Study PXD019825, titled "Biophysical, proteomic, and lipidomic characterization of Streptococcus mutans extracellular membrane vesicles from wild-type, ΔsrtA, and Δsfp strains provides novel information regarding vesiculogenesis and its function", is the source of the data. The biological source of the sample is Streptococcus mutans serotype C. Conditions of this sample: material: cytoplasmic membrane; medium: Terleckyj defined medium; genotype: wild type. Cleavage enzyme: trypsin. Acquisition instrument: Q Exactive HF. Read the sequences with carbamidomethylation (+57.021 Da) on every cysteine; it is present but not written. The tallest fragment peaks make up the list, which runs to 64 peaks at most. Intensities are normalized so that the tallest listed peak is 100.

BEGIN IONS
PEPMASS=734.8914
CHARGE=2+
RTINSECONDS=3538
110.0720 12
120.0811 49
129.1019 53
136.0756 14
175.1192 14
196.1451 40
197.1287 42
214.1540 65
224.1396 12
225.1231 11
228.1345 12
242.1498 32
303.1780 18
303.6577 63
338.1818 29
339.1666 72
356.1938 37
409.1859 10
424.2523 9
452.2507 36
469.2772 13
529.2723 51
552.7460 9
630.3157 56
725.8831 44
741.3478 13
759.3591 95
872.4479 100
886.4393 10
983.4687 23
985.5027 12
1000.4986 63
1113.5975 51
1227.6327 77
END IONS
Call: QINLQIETPEAGR
Certainty: 0.99
Modified residues: none
Theoretical neutral mass: 1467.7682 Da
Mass error: +0.1 ppm
Explained intensity: 72%
Cleavages seen: 9 of 12
Fragment assignments: {"175.1192": "y1", "214.1540": "a2", "224.1396": "b2-H2O", "225.1231": "b2-NH3", "228.1345": "IN internal", "242.1498": "b2", "303.1780": "y3", "338.1818": "b3-H2O", "339.1666": "b3-NH3", "356.1938": "b3", "452.2507": "b4-NH3", "469.2772": "b4", "529.2723": "y5", "630.3157": "y6", "725.8831": "p-H2O(2+)", "741.3478": "y7-H2O", "759.3591": "y7", "872.4479": "y8", "1000.4986": "y9", "1113.5975": "y10", "1227.6327": "y11"}